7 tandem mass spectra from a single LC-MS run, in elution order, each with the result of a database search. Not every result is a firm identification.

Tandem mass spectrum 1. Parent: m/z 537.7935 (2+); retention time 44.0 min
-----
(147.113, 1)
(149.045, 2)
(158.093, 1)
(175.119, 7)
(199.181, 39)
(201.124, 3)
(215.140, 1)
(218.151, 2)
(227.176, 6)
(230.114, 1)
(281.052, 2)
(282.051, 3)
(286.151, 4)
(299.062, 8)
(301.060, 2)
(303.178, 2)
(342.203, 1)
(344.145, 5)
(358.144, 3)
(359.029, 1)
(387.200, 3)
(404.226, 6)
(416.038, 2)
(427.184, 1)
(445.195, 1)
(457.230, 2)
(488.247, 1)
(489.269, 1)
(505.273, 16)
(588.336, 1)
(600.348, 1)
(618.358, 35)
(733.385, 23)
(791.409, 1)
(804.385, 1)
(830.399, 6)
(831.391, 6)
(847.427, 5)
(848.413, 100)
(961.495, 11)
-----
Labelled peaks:
848.413: y7
199.181: a2
618.358: y5
733.385: y6
505.273: y4
961.495: y8
175.119: y1
404.226: y3
227.176: b2
830.399: y7-H2O
831.391: y7-NH3
344.145: IN[+0.9840]D internal
286.151: y2-NH3
387.200: y3-NH3
303.178: y2
457.230: b4
342.203: b3
215.140: LT internal
158.093: y1-NH3
230.114: TQ internal
600.348: y5-H2O
445.195: N[+0.9840]DLT internal
488.247: y4-NH3
Candidate peptides:
  LIN[+0.9840]DLTTQR: 0.99

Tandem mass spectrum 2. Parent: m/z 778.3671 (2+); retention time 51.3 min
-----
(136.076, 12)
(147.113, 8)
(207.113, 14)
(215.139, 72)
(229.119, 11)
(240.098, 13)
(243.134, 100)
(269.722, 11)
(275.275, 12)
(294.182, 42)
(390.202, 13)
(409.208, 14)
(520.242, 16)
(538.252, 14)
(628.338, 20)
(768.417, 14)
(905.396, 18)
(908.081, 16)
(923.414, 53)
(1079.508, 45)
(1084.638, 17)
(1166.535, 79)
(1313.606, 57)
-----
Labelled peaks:
243.134: b2
1166.535: y9
215.139: a2
1313.606: y10
923.414: y7
1079.508: y8
294.182: y2
905.396: y7-H2O
520.242: y4-H2O
409.208: y3
538.252: y4
390.202: b3
147.113: y1
Candidate peptides:
  IEFSK[+27.9949]EQQEDFK: 0.90

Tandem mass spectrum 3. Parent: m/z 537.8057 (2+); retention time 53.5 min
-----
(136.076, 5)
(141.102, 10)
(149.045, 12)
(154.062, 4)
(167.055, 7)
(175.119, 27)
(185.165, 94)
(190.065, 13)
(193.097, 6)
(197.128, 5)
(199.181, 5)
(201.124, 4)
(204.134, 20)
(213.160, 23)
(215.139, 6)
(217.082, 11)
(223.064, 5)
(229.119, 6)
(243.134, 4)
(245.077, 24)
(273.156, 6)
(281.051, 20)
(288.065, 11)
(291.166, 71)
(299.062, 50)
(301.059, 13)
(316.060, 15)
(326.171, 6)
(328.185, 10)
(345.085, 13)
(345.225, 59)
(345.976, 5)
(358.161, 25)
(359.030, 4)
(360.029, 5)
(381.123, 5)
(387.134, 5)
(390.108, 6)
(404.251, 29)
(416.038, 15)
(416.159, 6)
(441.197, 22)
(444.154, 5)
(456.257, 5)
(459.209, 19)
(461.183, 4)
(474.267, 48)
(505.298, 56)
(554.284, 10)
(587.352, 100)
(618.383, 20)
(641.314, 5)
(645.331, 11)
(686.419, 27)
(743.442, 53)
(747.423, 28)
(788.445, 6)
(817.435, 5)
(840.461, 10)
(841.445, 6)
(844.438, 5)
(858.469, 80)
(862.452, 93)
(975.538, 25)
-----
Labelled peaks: no assignments
Candidate peptides: no reliable match

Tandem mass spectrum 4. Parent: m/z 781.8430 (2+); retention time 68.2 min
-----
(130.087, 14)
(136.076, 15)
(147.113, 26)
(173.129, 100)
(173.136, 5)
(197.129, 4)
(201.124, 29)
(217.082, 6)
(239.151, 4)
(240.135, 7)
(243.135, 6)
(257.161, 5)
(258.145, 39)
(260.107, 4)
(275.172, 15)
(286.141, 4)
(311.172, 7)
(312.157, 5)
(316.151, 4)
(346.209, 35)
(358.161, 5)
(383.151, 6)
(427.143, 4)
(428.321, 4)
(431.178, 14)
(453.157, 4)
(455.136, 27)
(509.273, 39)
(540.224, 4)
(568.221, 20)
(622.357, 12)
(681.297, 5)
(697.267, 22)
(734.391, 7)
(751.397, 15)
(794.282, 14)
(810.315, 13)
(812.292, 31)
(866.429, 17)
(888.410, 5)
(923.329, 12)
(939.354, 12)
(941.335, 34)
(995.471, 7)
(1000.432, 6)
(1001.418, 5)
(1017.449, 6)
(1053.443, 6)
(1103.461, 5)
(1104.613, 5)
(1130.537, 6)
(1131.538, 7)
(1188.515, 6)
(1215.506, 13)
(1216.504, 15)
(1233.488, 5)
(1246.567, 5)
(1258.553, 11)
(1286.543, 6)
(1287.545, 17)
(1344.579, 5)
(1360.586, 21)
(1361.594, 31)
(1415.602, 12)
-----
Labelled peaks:
173.129: a2
509.273: y4
258.145: y2-NH3
346.209: y3
941.335: b8
812.292: b7
201.124: b2
455.136: b4
147.113: y1
697.267: b6
568.221: b5
866.429: y7
136.076: Y immonium
751.397: y6
275.172: y2
794.282: b7-H2O
130.087: y1-NH3
622.357: y5
923.329: b8-H2O
995.471: y8
243.135: LE internal
257.161: y2-H2O
358.161: LED internal
316.151: b3
427.143: a4
540.224: a5
Candidate peptides:
  SIDDLEDELYAQK with an aluminium ion in place of three protons (+23.958 Da) (unlocalised): 0.90

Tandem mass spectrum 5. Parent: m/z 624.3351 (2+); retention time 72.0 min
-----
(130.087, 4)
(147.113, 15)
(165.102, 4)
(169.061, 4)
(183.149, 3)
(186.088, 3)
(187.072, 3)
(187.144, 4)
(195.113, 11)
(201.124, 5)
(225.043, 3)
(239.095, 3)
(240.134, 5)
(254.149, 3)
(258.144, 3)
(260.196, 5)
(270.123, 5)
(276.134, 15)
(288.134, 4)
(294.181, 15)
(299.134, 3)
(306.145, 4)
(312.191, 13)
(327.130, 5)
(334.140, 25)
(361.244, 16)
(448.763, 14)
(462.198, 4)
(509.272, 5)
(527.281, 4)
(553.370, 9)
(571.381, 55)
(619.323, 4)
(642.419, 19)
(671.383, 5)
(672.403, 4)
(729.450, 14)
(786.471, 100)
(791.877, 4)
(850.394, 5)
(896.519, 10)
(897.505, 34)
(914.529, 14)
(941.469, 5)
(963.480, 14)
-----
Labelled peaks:
786.471: y8
571.381: y5
897.505: y9-NH3
334.140: b3
642.419: y6
361.244: y3
276.134: FQ internal
147.113: y1
294.181: PLT-H2O internal
729.450: y7
914.529: y9
448.763: y9-H2O++
312.191: PLT internal
896.519: y9-H2O
553.370: y5-H2O
260.196: y2
306.145: a3
169.061: b2-H2O
462.198: b4
130.087: y1-NH3
187.072: b2
186.088: QG internal
Candidate peptides:
  [+27.9949]-SAFQGSAPLTIK: 0.85

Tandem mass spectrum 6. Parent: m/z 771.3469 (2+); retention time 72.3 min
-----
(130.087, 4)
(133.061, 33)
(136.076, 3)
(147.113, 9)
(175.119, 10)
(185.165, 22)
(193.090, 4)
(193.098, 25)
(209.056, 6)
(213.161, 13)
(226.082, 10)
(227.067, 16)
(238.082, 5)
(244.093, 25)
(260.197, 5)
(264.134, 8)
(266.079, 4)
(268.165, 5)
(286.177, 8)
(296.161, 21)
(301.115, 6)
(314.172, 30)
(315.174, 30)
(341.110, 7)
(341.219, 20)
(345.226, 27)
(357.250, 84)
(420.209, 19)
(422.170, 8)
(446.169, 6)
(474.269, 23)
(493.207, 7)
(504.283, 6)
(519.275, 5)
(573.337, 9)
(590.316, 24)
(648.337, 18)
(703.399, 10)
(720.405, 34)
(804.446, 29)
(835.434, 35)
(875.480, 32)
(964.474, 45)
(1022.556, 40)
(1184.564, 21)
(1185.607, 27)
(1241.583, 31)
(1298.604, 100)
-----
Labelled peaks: no assignments
Candidate peptides: unidentified

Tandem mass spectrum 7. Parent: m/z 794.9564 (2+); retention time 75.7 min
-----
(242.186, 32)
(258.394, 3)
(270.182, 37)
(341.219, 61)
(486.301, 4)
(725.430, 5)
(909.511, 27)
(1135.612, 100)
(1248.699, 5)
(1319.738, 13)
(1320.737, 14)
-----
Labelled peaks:
1135.612: y9
341.219: b4
270.182: b3
242.186: a3
1320.737: y11 iso1
1319.738: y11
1248.699: y10
Candidate peptides:
  IVGALLHFGNMK[+14.0157]FK: 0.30

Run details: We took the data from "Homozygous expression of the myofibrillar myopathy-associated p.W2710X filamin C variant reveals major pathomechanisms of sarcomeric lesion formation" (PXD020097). The sample analysed here came from Mus musculus. Sample details: material: soleus muscle fiber sarcoplasm, laser-microdissected; extract: tryptic digest. Digestion: trypsin. Instrument = Q Exactive.